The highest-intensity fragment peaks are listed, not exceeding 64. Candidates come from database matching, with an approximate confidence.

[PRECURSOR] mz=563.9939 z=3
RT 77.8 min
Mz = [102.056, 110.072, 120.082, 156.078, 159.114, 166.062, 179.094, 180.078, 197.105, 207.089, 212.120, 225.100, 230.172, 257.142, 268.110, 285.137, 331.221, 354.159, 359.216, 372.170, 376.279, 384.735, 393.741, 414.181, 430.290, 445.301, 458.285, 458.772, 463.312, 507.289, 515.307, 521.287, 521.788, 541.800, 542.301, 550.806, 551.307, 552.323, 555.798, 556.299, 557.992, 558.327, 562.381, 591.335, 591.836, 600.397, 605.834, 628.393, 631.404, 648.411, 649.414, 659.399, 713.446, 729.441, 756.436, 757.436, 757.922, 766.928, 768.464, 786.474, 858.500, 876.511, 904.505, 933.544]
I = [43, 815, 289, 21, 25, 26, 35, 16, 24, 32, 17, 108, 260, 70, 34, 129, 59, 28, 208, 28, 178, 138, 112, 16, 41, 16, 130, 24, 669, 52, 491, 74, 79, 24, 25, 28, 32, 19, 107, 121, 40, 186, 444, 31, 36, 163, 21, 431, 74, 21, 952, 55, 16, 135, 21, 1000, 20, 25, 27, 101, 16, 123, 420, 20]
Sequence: (tmt)-EVGIEFHSVSK(tmt) (firm, 99%)
PTMs: a TMT 6/10/11-plex tag on the N-terminus and a TMT 6/10/11-plex tag on K11 | Theoretical neutral mass: 1688.9503 Da | Precursor error: +5.6 ppm | Intensity explained: 91% | Bond coverage: 10 of 10 | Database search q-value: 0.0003 | From protein: Aminotransferase class I and II (Dhaf_3098, B8G060) | Residues: 227-237 | Measured neutral mass: 1688.960 Da
Marked peaks: 102.06 -> immonium E; 110.07 -> immonium H; 120.08 -> immonium F; 197.11 -> internal HS-CO; 207.09 -> internal HS-H2O; 225.10 -> internal HS; 230.17 -> cleaved tag; 257.14 -> internal FH-CO; 285.14 -> internal FH; 331.22 -> a1; 354.16 -> internal FHS-H2O; 359.22 -> b1; 372.17 -> internal FHS; 376.28 -> y1; 384.74 -> y5-H2O 2+; 393.74 -> y5 2+; 414.18 -> internal EFH; 430.29 -> a2; 445.30 -> y2-H2O; 458.29 -> b2; 463.31 -> y2; 515.31 -> b3; 521.29 -> b7 2+; 521.79 -> b7 2+ isotope; 555.80 -> b8-H2O 2+; 556.30 -> b8-H2O 2+ isotope; 557.99 -> parent-H2O 3+; 562.38 -> y3; 600.40 -> a4; 628.39 -> b4; 631.40 -> y4-H2O; 649.41 -> y4; 729.44 -> a5; 757.44 -> b5; 768.46 -> y5-H2O; 786.47 -> y5; 876.51 -> a6; 904.51 -> b6; 933.54 -> y6

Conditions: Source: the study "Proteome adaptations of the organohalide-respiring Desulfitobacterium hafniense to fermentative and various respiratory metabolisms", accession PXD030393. The biological material was derived from Desulfitobacterium hafniense DCB-2. Digested with trypsin. Fragmentation: HCD; instrument: Orbitrap Fusion Lumos.